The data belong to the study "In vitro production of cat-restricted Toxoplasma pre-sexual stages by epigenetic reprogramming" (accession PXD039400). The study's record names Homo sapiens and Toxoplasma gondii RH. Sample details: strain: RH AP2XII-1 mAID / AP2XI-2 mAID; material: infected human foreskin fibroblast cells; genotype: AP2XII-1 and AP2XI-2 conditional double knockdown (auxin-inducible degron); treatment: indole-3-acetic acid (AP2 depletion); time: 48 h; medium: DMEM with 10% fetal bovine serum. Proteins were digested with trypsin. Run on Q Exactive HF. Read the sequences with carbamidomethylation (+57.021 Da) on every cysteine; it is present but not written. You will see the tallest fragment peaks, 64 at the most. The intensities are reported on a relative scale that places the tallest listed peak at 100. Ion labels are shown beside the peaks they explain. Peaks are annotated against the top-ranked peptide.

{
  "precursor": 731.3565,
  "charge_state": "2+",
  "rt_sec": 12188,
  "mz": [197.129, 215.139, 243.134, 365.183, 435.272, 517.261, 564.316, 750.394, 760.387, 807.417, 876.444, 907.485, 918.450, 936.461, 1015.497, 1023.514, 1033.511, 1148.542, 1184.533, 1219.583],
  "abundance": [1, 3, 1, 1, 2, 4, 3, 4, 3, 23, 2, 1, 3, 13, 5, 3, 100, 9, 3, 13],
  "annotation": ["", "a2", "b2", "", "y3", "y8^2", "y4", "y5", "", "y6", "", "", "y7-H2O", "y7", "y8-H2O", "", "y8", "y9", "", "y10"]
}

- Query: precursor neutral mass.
  Subtract 1.00728 from the m/z and multiply the result by 2: 1460.698 Da.

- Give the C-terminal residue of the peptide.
  The residue is arginine (R).

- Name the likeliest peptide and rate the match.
  ELADPEGWELFR, secure

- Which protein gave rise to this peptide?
  p97 protein (BN1205_055600, B9QIN9, Toxoplasma gondii), residues 442 to 453.

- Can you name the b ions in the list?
  b2.

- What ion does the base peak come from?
  m/z 1033.511 is labelled y8, which refers to the last 8 residues (PEGWELFR), charge 1+.

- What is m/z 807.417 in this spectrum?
  For m/z 807.417, the assignment is y6: the last 6 residues (GWELFR), charge 1+.